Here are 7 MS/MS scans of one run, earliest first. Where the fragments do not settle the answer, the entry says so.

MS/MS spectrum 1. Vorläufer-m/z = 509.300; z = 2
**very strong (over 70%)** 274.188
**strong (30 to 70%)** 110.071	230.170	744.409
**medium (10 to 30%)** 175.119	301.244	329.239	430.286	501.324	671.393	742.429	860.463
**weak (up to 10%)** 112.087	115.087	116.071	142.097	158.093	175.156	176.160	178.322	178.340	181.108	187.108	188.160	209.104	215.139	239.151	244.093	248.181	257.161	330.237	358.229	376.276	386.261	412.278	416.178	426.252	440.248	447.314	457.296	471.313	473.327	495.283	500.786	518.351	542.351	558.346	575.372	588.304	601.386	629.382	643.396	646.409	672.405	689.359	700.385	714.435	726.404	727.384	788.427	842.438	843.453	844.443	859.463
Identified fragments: 175.119 is y1, 274.188 is y2, 689.359 is y6, 329.239 is b1, 430.286 is b2, 501.324 is b3, 629.382 is b4, 744.409 is b5, 158.093 is y1-NH3, 257.161 is y2-NH3, 412.278 is b2-H2O, 726.404 is b5-H2O, 727.384 is b5-NH3, 301.244 is a1, 473.327 is a3, 601.386 is a4, 500.786 is precursor-NH3++, 244.093 is QD internal, 416.178 is TAQD internal, 112.087 is immonium R-NH3, 230.170 is cleaved tag
Candidate sequences:
  (+229.16)-VTAQDVR, probability 99%
Calculated monoisotopic mass: 1016.5817 Da | Bond coverage: 6 of 6 | Observed mass: 1016.585 Da

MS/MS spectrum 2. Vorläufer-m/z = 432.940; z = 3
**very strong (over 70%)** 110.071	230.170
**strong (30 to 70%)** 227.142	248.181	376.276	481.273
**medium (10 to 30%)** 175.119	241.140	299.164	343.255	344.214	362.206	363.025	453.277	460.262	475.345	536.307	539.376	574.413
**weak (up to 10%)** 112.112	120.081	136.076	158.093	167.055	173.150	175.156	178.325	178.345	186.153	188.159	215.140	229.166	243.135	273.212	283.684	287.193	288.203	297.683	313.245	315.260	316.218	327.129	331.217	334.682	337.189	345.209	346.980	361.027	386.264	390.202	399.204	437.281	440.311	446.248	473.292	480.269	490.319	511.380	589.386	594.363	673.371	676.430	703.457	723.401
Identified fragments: 376.276 is y1, 475.345 is y2, 574.413 is y3, 703.457 is y4, 287.193 is b1, 344.214 is b2, 481.273 is b3, 241.140 is b3++, 594.363 is b4, 297.683 is b4++, 723.401 is b5, 362.206 is b5++, 316.218 is a2, 453.277 is a3, 215.140 is LE-CO internal, 243.135 is LE internal, 110.071 is immonium H, 230.170 is cleaved tag
Candidate sequences:
  (+229.16)-GGHLEVVK(+229.16), probability 99%
Calculated monoisotopic mass: 1295.7967 Da | Bond coverage: 7 of 7 | Observed mass: 1295.798 Da

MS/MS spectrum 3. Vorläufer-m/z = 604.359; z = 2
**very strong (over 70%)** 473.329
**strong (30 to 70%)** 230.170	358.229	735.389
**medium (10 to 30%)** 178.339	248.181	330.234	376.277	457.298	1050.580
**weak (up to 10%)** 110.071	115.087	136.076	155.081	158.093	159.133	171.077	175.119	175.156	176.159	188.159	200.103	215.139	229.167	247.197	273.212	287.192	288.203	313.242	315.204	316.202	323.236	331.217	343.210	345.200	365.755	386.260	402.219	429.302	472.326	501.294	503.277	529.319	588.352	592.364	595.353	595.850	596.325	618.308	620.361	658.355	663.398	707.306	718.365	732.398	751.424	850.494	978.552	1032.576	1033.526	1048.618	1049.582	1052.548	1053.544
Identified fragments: 376.277 is y1, 473.329 is y2, 588.352 is y3, 751.424 is y4, 850.494 is y5, 358.229 is b2, 457.298 is b3, 620.361 is b4, 735.389 is b5, 273.212 is a1, 330.234 is a2, 429.302 is a3, 592.364 is a4, 595.353 is precursor-H2O++, 595.850 is precursor-NH3++, 136.076 is immonium Y, 230.170 is cleaved tag
Candidate sequences:
  (+229.16)-AGVYDPK(+229.16), probability 75%
Observed mass: 1206.703 Da

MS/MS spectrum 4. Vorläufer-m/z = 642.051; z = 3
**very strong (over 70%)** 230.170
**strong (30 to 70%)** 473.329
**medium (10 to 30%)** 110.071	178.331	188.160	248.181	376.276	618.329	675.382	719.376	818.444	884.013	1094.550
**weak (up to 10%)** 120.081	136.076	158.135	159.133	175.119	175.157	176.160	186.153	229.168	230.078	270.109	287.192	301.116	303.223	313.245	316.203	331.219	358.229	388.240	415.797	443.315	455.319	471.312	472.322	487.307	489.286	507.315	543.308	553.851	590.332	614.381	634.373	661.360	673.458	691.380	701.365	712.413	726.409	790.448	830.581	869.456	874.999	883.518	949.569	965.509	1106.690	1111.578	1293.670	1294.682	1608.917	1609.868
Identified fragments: 376.276 is y1, 473.329 is y2, 830.581 is y3, 415.797 is y3++, 1106.690 is y5, 553.851 is y5++, 331.219 is b1, 388.240 is b2, 489.286 is b3, 618.329 is b4, 719.376 is b5, 818.444 is b6, 965.509 is b7, 1094.550 is b8, 726.409 is b9++, 455.319 is y2-H2O, 471.312 is y4-H2O++, 701.365 is b5-H2O, 303.223 is a1, 590.332 is a4, 691.380 is a5, 790.448 is a6, 634.373 is FEK(+229.16) internal, 120.081 is immonium F, 230.170 is cleaved tag
Candidate sequences:
  (+229.16)-TGTETVFEK(+229.16)PK(+229.16), probability 99%
Calculated monoisotopic mass: 1923.1286 Da | Bond coverage: 10 of 10 | Observed mass: 1923.131 Da

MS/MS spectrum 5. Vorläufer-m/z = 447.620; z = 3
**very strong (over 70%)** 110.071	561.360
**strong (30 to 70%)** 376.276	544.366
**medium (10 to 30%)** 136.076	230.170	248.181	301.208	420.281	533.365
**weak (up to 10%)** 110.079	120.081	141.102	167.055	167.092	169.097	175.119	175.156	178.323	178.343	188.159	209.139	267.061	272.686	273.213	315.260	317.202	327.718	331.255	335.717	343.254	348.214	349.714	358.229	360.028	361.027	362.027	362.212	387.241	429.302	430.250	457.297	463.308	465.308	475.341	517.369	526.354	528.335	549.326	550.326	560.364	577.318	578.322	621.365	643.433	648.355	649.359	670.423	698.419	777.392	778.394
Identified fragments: 376.276 is y1, 544.366 is y3, 272.686 is y3++, 643.433 is y4, 301.208 is b1, 561.360 is b3, 698.419 is b4, 349.714 is b4++, 429.302 is y2-H2O, 526.354 is y3-H2O, 273.213 is a1, 420.281 is a2, 533.365 is a3, 670.423 is a4, 141.102 is PA-CO internal, 169.097 is PA internal, 110.071 is immonium H, 120.081 is immonium F, 230.170 is cleaved tag
Candidate sequences:
  (+229.16)-AFLHVPAK(+229.16), probability 95%
Calculated monoisotopic mass: 1339.8382 Da | Bond coverage: 5 of 7 | Observed mass: 1339.838 Da

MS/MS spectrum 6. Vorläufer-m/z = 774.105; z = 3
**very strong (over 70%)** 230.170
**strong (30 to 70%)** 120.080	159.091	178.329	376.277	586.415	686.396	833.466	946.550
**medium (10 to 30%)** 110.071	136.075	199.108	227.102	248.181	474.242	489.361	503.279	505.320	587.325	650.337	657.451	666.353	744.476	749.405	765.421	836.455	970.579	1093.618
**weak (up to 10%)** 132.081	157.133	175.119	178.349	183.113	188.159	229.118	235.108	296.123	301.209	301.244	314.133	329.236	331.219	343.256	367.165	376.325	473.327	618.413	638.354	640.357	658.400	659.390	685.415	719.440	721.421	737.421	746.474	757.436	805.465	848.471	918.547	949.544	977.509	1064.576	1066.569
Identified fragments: 376.277 is y1, 489.361 is y2, 586.415 is y3, 657.451 is y4, 970.579 is y7, 474.242 is b2, 587.325 is b3, 686.396 is b4, 833.466 is b5, 946.550 is b6, 1093.618 is b7, 331.219 is a1, 658.400 is a4, 805.465 is a5, 918.547 is a6, 199.108 is PE-CO internal, 227.102 is PE internal, 229.118 is DL internal, 120.080 is immonium F, 159.091 is immonium W, 230.170 is cleaved tag
Candidate sequences:
  (+229.16)-EDLVFIFWAPESAPLK(+229.16), probability 99%
Calculated monoisotopic mass: 2319.2921 Da | Bond coverage: 11 of 15 | Observed mass: 2319.293 Da

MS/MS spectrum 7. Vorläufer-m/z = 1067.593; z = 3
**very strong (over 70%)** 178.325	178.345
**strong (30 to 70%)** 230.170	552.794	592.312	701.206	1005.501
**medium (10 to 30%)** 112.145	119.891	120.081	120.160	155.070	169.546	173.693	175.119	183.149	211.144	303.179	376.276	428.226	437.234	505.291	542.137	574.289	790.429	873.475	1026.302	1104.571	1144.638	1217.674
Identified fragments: 175.119 is y1, 303.179 is y2, 873.475 is y8, 1144.638 is y11, 505.291 is b3, 592.312 is b4, 790.429 is b6, 1005.501 is b8, 1104.571 is b9, 1217.674 is b10, 230.170 is cleaved tag
Candidate sequences:
  (+229.16)-SSTSPTTNVLLSPLSVATALSALSLGAEQR, probability 90%
Calculated monoisotopic mass: 3199.7503 Da | Bond coverage: 10 of 29 | Observed mass: 3199.757 Da

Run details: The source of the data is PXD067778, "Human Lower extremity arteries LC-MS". Organism: Homo sapiens. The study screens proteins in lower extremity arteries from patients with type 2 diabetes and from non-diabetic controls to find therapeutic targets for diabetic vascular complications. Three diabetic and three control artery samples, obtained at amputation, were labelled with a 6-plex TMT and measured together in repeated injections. Lower extremity artery tissue from amputations; proteins digested and TMT6-labelled, pooled, analysed by LC-MS/MS on a TripleTOF 5600 with a 95 min gradient, two repeat injections. Recorded for this sample: material: lower extremity artery. The digest was prepared with trypsin. Instrument: TripleTOF 5600; fragmentation: HCD.